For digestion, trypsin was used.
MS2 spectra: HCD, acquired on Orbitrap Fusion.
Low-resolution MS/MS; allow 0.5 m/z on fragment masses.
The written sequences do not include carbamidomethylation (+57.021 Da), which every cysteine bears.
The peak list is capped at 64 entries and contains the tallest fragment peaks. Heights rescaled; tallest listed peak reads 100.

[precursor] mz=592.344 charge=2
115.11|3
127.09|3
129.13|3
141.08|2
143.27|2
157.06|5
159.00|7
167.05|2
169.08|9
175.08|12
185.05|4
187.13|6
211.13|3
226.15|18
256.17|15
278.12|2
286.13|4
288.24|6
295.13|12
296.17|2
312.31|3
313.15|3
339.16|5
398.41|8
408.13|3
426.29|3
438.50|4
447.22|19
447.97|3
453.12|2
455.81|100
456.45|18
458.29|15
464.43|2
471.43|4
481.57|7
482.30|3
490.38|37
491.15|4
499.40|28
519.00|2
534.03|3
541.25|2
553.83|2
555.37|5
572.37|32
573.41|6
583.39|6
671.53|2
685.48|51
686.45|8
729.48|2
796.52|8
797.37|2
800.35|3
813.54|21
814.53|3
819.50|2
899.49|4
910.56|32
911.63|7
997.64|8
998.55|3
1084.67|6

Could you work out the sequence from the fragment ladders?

For the precursor at m/z 592.344 in charge state 2+, the neutral mass is 1182.673 Da.

From the C-terminus, the y series, with water plus one proton (19.018) as its origin:
y1 175.08: +156.06 = R
y2 288.24: +113.16 = L/I
y4 458.29: +170.05 = a mass that would fit A + V, or G + L/I
y5 572.37: +114.08 = N
y6 685.48: +113.11 = L/I
y7 813.54: +128.06 = K/Q
y8 910.56: +97.02 = P
y9 997.64: +87.08 = S
y10 1084.67: +87.03 = S
From the last y ion to the whole peptide (MH+): 99.01 = V

These singly charged ions give only part of the sequence: VSSP(K/Q)LN<gap 170.05>LR. Mass does not tell L from I, so L stands for either.

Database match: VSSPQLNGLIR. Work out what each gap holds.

170.05 Da is GL, whose residues add up to 170.106.
Calculated mass 1182.672 Da; observed 1182.673 Da.

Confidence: near certain, 99%
Peak annotations:
m/z 455.81: y8^2
m/z 685.48: y6
m/z 490.38: y9-H2O^2
m/z 910.56: y8
m/z 572.37: y5
m/z 499.40: y9^2 or b5
m/z 813.54: y7
m/z 458.29: y4
m/z 256.17: b3-H2O
m/z 175.08: y1
m/z 169.08: b2-H2O
m/z 997.64: y9
m/z 686.45: y6+i
m/z 796.52: y7-NH3
m/z 911.63: y8+i
m/z 288.24: y2
m/z 1084.67: y10
m/z 187.13: b2
m/z 583.39: prec-H2O^2
m/z 573.41: y5+i
m/z 157.06: y1-H2O
m/z 555.37: y5-NH3
m/z 814.53: y7+i
m/z 998.55: y9+i
m/z 482.30: b5-NH3
m/z 797.37: y7-NH3+i